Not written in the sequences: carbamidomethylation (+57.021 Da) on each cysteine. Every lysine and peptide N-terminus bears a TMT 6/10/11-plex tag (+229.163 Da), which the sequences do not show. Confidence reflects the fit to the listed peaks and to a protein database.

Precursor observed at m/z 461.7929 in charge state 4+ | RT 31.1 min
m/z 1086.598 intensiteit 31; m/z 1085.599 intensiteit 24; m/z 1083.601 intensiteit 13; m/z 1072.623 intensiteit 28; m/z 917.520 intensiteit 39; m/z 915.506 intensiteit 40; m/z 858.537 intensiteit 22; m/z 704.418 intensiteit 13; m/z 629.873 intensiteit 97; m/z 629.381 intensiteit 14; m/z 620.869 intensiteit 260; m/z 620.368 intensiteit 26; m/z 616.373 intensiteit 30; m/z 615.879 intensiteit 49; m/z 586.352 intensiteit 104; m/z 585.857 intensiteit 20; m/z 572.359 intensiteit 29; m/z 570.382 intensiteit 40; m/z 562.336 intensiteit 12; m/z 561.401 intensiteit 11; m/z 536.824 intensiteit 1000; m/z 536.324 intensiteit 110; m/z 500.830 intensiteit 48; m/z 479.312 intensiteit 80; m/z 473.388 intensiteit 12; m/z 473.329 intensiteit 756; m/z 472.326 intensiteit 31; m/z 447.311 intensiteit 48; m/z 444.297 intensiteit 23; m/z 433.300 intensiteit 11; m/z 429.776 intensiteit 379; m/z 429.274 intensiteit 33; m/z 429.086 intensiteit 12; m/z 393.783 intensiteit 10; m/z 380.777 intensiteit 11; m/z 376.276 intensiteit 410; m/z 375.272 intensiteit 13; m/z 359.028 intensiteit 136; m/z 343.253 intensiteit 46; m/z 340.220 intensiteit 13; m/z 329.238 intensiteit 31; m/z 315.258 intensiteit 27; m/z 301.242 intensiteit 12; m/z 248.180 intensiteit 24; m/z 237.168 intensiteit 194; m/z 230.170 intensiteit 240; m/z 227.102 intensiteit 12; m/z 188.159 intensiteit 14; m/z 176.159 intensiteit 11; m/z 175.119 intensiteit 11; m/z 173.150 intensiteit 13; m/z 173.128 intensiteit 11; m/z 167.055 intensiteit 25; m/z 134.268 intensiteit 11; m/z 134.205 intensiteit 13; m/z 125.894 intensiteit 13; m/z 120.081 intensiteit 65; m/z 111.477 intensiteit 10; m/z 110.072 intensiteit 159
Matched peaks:
230.170 → whole tag
237.168 → y2++
301.242 → a1
329.238 → b1
376.276 → y1
429.776 → b4++
473.329 → y2
479.312 → b5++
536.824 → b6++
586.352 → b7++
620.869 → b8-H2O++
629.381 → int. KGDV
629.873 → b8++
858.537 → b4
Call: VKGDVDVSLPK
Certainty: secure
Mods: only the fixed ones; Explained intensity: 72%; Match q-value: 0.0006; Protein match: Neuroblast differentiation-associated protein AHNAK (AHNAK, Q09666); Taxon: Homo sapiens; Neutral mass: 1843.142 Da

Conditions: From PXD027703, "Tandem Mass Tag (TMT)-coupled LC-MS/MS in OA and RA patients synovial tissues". Species of origin: Homo sapiens. Conditions of this sample: run type: fraction series; material: synovial tissue; mixed groups: rheumatoid arthritis pools and osteoarthritis pools; extract: high pH reversed-phase peptide fraction. Digestion was done with trypsin. The mass spectrometer used was Q Exactive, with HCD as the fragmentation method.